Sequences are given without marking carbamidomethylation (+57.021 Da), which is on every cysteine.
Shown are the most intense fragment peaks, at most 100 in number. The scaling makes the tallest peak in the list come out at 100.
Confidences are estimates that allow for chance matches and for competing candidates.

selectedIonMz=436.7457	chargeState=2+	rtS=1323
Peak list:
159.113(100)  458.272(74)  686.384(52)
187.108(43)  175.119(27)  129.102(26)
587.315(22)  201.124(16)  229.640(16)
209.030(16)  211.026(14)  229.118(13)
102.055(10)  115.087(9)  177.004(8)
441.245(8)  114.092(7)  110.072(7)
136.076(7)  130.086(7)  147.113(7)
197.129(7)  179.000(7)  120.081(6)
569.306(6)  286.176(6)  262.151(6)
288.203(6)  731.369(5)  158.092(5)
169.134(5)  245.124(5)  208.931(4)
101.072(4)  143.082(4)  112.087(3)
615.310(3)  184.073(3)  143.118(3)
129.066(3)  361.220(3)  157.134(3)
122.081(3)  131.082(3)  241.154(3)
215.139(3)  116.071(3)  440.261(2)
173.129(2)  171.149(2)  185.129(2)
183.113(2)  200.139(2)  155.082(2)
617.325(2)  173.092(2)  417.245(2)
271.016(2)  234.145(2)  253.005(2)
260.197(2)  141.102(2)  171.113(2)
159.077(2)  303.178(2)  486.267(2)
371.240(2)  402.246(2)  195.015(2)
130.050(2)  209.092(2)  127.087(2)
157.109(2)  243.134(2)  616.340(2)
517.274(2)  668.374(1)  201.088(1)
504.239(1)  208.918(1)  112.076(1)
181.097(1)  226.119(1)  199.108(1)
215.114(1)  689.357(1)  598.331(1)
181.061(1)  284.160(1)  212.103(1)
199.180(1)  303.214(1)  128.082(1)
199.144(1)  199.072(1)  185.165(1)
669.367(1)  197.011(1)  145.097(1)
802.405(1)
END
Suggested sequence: SVVEPVSR 99%
Modifications: none; Calculated monoisotopic mass: 871.4763 Da; Precursor mass error: +0.6 ppm; Bond coverage: 6 of 7; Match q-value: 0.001; Residues the ladder does not order: S1-V2
Fragment matches: 102.055 [immonium E]; 112.087 [immonium R-NH3]; 157.109 [y1-H2O]; 158.092 [y1-NH3]; 159.113 [a2]; 169.134 [int(PV-CO)]; 171.149 [int(VV-CO)]; 175.119 [y1]; 187.108 [b2]; 197.129 [int(PV)]; 199.144 [int(VV)]; 201.124 [int(VE-CO)]; 229.118 [int(VE)]; 229.640 [y4(2+)]; 245.124 [y2-NH3]; 262.151 [y2]; 284.160 [int(PVS)]; 286.176 [b3]; 361.220 [y3]; 440.261 [y4-H2O]; 441.245 [y4-NH3]; 458.272 [y4]; 569.306 [y5-H2O]; 587.315 [y5]; 668.374 [y6-H2O]; 686.384 [y6]

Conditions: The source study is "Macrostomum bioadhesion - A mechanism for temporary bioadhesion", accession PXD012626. This sample is of Macrostomum lignano origin. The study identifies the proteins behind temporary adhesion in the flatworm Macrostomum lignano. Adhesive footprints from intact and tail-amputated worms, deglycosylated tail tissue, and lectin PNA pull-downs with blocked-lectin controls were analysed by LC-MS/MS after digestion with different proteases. Sample conditions: strain: DV1. Proteolysis: trypsin. Acquired on Q Exactive with HCD.